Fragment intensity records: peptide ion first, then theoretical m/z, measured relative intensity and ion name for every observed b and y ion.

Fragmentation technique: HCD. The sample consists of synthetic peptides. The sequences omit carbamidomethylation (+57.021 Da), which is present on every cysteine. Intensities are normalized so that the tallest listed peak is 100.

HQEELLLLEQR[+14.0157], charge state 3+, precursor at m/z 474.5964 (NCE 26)
'559.320': 100 <y4>
'750.378': 85 <b6>
'637.294': 80 <b5>
'446.236': 72 <y3>
'672.404': 59 <y5>
'863.462': 29 <b7>
'317.193': 26 <y2>
'524.210': 23 <b4>
'280.164': 14 <y4 2+>
'336.706': 9 <y5 2+>
'785.488': 7 <y6>
'266.125': 6 <b2>
'375.693': 6 <b6 2+>
'189.135': 5 <y1>
'319.151': 4 <b5 2+>
'395.167': 3 <b3>
'432.235': 3 <b7 2+>
'262.609': 2 <b4 2+>
'393.248': 1 <y6 2+>
'976.546': 1 <b8>

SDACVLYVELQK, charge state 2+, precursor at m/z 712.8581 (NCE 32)
'892.514': 100 <y7>
'779.430': 72 <y6>
'203.066': 45 <b2>
'991.582': 41 <y8>
'517.298': 38 <y4>
'616.366': 37 <y5>
'388.255': 33 <y3>
'274.103': 31 <b3>
'434.134': 26 <b4>
'275.171': 21 <y2>
'533.202': 15 <b5>
'1151.613': 14 <y9>
'147.113': 10 <y1>
'646.286': 5 <b6>
'1222.650': 5 <y10>
'809.350': 2 <b7>

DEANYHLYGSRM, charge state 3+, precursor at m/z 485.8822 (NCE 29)
'606.285': 100 <y10 2+>
'245.077': 29 <b2>
'570.766': 25 <y9 2+>
'613.276': 25 <y5>
'432.213': 20 <y7 2+>
'726.360': 18 <y6>
'450.213': 17 <y4>
'513.745': 16 <y8 2+>
'863.419': 6 <y7>
'670.806': 4 <y11 2+>
'150.058': 2 <y1>
'316.114': 2 <b3>
'393.191': 2 <y3>
'1026.483': 1 <y8>

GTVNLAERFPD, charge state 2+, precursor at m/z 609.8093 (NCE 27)
'734.347': 100 <y6>
'231.098': 66 <y2>
'961.474': 45 <y8>
'663.310': 40 <y5>
'988.521': 36 <b9>
'847.431': 28 <y7>
'534.267': 18 <y4>
'485.272': 13 <b5>
'841.453': 12 <b8>
'372.188': 10 <b4>
'378.166': 10 <y3>
'530.775': 8 <y9 2+>
'159.076': 7 <b2>
'421.230': 7 <b8 2+>
'424.219': 5 <y7 2+>
'481.241': 5 <y8 2+>
'543.291': 5 <b10 2+>
'1060.542': 5 <y9>
'556.309': 3 <b6>
'258.145': 2 <b3>
'494.764': 2 <b9 2+>
'581.299': 2 <y10 2+>
'685.352': 2 <b7>

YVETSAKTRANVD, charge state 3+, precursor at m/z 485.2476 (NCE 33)
'596.302': 100 <y11 2+>
'645.836': 81 <y12 2+>
'531.781': 47 <y10 2+>
'675.342': 40 <y6>
'803.437': 26 <y7>
'481.257': 25 <y9 2+>
'263.139': 24 <b2>
'961.506': 24 <y9>
'874.474': 19 <y8>
'1062.554': 15 <y10>
'134.045': 13 <y1>
'402.222': 9 <y7 2+>
'437.741': 8 <y8 2+>
'574.294': 8 <y5>
'233.113': 7 <y2>
'611.315': 7 <b11 2+>

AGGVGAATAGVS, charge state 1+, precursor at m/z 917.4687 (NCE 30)
'413.214': 100 <b6>
'713.358': 78 <b10>
'484.251': 48 <b7>
'585.299': 48 <b8>
'285.156': 43 <b4>
'342.177': 38 <b5>
'656.336': 29 <b9>
'812.426': 25 <b11>
'633.320': 16 <y8>
'434.225': 14 <y5>
'505.262': 13 <y6>
'129.066': 6 <b2>

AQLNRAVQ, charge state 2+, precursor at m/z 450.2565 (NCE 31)
'700.410': 100 <y6>
'200.103': 32 <b2>
'587.326': 31 <y5>
'147.076': 27 <y1>
'654.368': 14 <b6>
'753.437': 14 <b7>
'583.331': 7 <b5>
'246.145': 5 <y2>
'473.283': 5 <y4>
'828.469': 3 <y7>
'292.169': 2 <b5 2+>
'313.187': 2 <b3>

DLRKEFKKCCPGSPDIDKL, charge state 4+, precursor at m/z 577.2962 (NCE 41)
'350.697': 100 <y6 2+>
'260.197': 82 <y2>
'603.335': 77 <y5>
'375.224': 72 <y3>
'700.388': 72 <y6>
'132.102': 54 <y1>
'642.357': 52 <b5>
'683.342': 50 <b10 2+>
'385.219': 40 <b3>
'488.308': 39 <y4>
'917.520': 38 <b7>
'229.118': 34 <b2>
'803.895': 33 <b13 2+>
'789.425': 23 <b6>
'513.314': 21 <b4>
'523.311': 18 <b8 2+>
'760.379': 18 <b12 2+>
'459.264': 16 <b7 2+>
'536.266': 16 <b13 3+>
'844.441': 15 <y8>
'909.935': 15 <b15 2+>
'321.682': 14 <b5 2+>
'402.553': 12 <b9 3+>
'507.255': 12 <b12 3+>
'787.420': 11 <y7>
'1045.615': 10 <b8>
'455.897': 9 <b10 3+>
'394.213': 8 <y7 2+>
'395.216': 8 <b6 2+>
'257.161': 7 <b4 2+>

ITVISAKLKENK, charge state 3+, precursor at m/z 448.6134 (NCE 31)
'565.351': 100 <y10 2+>
'515.816': 98 <y9 2+>
'615.874': 86 <y11 2+>
'459.274': 74 <y8 2+>
'215.139': 47 <b2>
'917.541': 46 <y8>
'261.156': 25 <y2>
'147.113': 23 <y1>
'631.377': 18 <y5>
'518.293': 12 <y4>
'759.472': 12 <y6>
'1030.625': 12 <y9>
'415.758': 10 <y7 2+>
'830.509': 10 <y7>
'390.198': 8 <y3>
'314.207': 6 <b3>
'380.240': 6 <y6 2+>
'131.081': 2 <y2 2+>
'713.456': 2 <b7>
'316.192': 1 <y5 2+>

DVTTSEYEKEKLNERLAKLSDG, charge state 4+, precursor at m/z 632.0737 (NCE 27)
'771.064': 100 <y20 3+>
'737.381': 25 <y19 3+>
'703.699': 17 <y18 3+>
'215.103': 16 <b2>
'631.674': 8 <y16 3+>
'191.066': 4 <y2>
'316.150': 2 <b3>
'674.688': 2 <y17 3+>
'1055.045': 2 <y18 2+>
'736.907': 1 <y13 2+>
'800.954': 1 <y14 2+>